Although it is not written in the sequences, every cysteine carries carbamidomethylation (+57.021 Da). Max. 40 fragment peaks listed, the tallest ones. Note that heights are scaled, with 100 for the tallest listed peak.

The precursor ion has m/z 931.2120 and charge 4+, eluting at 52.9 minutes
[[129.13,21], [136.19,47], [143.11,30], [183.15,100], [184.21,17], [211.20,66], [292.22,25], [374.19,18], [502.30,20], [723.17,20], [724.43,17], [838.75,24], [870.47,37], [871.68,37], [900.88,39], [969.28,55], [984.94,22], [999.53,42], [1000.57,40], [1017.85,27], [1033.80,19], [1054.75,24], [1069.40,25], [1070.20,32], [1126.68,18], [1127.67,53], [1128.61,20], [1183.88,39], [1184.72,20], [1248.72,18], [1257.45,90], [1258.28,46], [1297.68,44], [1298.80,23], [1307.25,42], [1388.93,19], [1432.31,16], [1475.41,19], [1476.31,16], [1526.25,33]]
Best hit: AVPIYQTSSYVFNDAEHGANLFGLKEFGNIYTR (near certain, 99%)
Formula: C171H249N43O51; Matched intensity: 54%; Observed mass: 3720.819 Da
Interpreted peaks: imm Y (136.19), a2 (143.11), y12^2 or y6 (723.17), y22^3 (838.75), y7 (870.47), y23^3 (871.68), y16^2 (900.88), y17^2 (969.28), y8 (999.53), y27^3 or b19-NH3^2 (1017.85), y18^2 (1033.80), y19^2 (1069.40), y20^2 (1126.68), y9 (1127.67), y9 iso1 (1128.61), y21^2 (1183.88), y22^2 (1257.45), y11 (1297.68), y11 iso1 (1298.80), y26^2 (1475.41)

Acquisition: The sample was digested using trypsin. Setup: Orbitrap Fusion, HCD. Fragment masses are of low resolution, good to about 0.5 m/z.